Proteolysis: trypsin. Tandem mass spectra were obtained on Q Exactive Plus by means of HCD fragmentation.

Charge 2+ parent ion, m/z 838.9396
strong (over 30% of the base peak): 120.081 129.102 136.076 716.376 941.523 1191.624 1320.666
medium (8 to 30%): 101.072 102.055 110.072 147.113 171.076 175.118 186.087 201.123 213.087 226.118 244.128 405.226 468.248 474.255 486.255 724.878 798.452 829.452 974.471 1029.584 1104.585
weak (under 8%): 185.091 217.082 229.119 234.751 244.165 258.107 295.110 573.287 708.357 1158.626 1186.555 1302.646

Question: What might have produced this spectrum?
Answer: LDKESYPVFYLFR
How sure: 0.99

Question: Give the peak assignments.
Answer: Imm-E 102.055; Imm-F 120.081; Imm-Y 136.076; y1 175.118; a2 201.123; internal ES 217.082; b2 229.119; internal DK 244.128; b4-H2O 468.248; b4 486.255; b5 573.287; y11-NH3^2+ 716.376; y11^2+ 724.878; y7 941.523; y8 1104.585; y9 1191.624; y10-H2O 1302.646; y10 1320.666